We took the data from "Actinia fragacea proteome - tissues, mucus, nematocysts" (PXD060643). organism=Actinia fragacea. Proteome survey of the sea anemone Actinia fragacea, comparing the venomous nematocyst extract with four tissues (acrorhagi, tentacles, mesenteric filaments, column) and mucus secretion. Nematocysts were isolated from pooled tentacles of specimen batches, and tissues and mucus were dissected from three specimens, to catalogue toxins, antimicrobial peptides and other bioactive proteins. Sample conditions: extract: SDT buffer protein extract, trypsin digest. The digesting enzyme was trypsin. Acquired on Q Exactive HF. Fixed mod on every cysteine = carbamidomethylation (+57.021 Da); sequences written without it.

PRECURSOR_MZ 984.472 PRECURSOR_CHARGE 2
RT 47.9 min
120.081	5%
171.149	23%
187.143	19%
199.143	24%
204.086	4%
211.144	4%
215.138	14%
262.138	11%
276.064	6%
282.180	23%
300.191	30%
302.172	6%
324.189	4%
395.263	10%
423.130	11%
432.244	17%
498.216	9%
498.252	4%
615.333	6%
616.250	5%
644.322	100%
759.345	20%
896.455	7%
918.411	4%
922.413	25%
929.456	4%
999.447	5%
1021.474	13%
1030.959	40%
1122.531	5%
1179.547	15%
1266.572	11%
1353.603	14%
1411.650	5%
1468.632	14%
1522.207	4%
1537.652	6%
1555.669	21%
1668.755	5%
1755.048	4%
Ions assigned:
| m/z | ion |
|---|---|
| 262.138 | y2 |
| 432.244 | y4 |
| 644.322 | y6 |
| 759.345 | y7 |
| 922.413 | y8 |
| 1021.474 | y9 |
| 1122.531 | y10 |
| 1179.547 | y11 |
| 1266.572 | y12 |
| 1353.603 | y13 |
| 1468.632 | y14 |
| 1555.669 | y15 |
| 1668.755 | y16 |
| 199.143 | b2 |
| 300.191 | b3 |
| 615.333 | b6 |
| 1537.652 | y15-18 |
| 282.180 | b3-18 |
| 395.263 | b4-18 |
| 929.456 | b10-18 |
| 171.149 | a2 |
| 187.143 | int. TL-28 |
| 215.138 | int. TL |
| 302.172 | int. TLS |
| 498.216 | int. PDGID |
Best candidate: VVTLSDSSGTVYDPDGIDK
Confidence: 0.99
Theoretical neutral mass: 1966.9371 Da | Matched intensity: 80% | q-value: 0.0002 | Source protein: Glutamate dehydrogenase (LOC116301251, A0A6P8IH17) | Residues whose order the peaks leave open: P14-D15, G16-I17, D18-K19